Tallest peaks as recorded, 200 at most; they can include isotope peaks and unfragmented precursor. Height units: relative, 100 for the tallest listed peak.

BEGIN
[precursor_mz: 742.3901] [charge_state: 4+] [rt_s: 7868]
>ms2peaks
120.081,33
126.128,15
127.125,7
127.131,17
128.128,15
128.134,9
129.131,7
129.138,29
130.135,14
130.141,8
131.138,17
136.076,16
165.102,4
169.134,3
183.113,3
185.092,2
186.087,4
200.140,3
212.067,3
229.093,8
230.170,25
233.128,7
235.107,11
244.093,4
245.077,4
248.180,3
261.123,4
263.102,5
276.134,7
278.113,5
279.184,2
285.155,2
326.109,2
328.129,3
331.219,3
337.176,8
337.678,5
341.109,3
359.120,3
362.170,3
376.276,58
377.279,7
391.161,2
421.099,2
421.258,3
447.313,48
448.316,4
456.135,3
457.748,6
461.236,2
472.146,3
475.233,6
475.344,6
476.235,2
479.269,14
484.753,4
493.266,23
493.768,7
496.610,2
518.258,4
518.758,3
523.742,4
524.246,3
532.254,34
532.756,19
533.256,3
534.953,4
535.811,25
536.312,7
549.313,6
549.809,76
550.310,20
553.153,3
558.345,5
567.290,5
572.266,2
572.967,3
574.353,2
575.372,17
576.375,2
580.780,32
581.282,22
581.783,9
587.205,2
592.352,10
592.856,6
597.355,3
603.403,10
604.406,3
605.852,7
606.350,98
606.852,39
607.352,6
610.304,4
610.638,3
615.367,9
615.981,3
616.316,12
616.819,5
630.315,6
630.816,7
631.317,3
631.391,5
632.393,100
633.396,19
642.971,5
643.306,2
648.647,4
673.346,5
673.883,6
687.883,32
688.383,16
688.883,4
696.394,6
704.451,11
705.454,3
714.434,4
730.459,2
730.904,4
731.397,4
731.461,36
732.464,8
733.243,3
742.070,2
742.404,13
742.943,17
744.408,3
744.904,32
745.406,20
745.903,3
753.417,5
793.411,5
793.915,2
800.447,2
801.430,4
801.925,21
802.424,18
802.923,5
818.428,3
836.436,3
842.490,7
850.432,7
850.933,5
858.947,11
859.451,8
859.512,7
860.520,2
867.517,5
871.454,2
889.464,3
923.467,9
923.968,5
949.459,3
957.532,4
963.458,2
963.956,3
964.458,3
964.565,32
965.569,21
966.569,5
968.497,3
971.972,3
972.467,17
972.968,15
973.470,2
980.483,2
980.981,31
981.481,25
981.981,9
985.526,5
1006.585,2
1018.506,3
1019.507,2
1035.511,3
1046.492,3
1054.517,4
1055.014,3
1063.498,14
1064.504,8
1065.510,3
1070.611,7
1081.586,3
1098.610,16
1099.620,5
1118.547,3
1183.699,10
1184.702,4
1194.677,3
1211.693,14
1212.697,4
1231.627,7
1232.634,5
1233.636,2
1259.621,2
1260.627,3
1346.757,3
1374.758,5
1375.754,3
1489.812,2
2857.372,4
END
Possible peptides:
* [TMT6plex]-TSRPENAIIYNNNEDFQVGQAK[TMT6plex] (confidence 99%)
Modifications: a TMT 6/10/11-plex tag on the N-terminus and a TMT 6/10/11-plex tag on K22
Source protein: Transketolase (TKT, P29401)
Position in protein: 472-493
Organism: Homo sapiens
Measured neutral mass: 2965.531 Da
Peak labels:
120.081: immonium F
126.128: tag reporter
127.125: tag reporter
127.131: tag reporter
128.128: tag reporter
128.134: tag reporter
129.131: tag reporter
129.138: tag reporter
130.135: tag reporter
130.141: tag reporter
131.138: tag reporter
136.076: immonium Y
186.087: internal NA
229.093: internal NN
230.170: whole tag
235.107: internal DF-CO
244.093: internal EN
245.077: internal ED
263.102: internal DF
276.134: internal FQ
278.113: internal YN
285.155: internal QVG
331.219: b1
341.109: internal NED-H2O
359.120: internal NED
376.276: y1
377.279: y1 isotope
391.161: internal DFQ
447.313: y2
448.316: y2 isotope
457.748: b6^2
484.753: b7-NH3^2
493.266: b7^2
493.768: b7^2 isotope
549.809: b8^2
550.310: b8^2 isotope
558.345: y3-NH3
574.353: b3
575.372: y3
576.375: y3 isotope
606.350: b9^2
606.852: b9^2 isotope
607.352: b9^2 2nd isotope
615.367: y4-NH3
632.393: y4
633.396: y4 isotope
687.883: b10^2
688.383: b10^2 isotope
688.883: b10^2 2nd isotope
714.434: y5-NH3
731.461: y5
732.464: y5 isotope
744.904: b11^2
745.406: b11^2 isotope
745.903: b11^2 2nd isotope
793.411: b12-NH3^2
793.915: b12-NH3^2 isotope
800.447: b5
801.925: b12^2
802.424: b12^2 isotope
802.923: b12^2 2nd isotope
842.490: y6-NH3
850.432: y20^3
858.947: b13^2
859.451: b13^2 isotope
859.512: y6
860.520: y6 isotope
923.467: b14^2
923.968: b14^2 isotope
957.532: a7
968.497: b7-NH3
971.972: b15-H2O^2
972.467: b15-NH3^2
972.968: b15-NH3^2 isotope
973.470: b15-NH3^2 2nd isotope
980.981: b15^2
981.481: b15^2 isotope
981.981: b15^2 2nd isotope
985.526: b7
1006.585: y7
1054.517: b16^2
1055.014: b16^2 isotope
1070.611: a8
1081.586: b8-NH3
1098.610: b8
1099.620: b8 isotope
1118.547: b17^2
1183.699: a9
1184.702: a9 isotope
1194.677: b9-NH3
1211.693: b9
1212.697: b9 isotope
1260.627: b20^2
1346.757: a10
1374.758: b10
1375.754: b10 isotope

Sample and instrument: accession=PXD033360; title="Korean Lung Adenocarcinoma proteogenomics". Sample from Homo sapiens. Conditions of this sample: material: lung tissue; clinical group: never-smoker lung adenocarcinoma without EGFR or ALK alteration; extract: tryptic peptides, high-pH reversed-phase fraction, global proteome; fraction: 8. Enzymatic digestion was performed using trypsin. Run on Q Exactive, fragmented with HCD.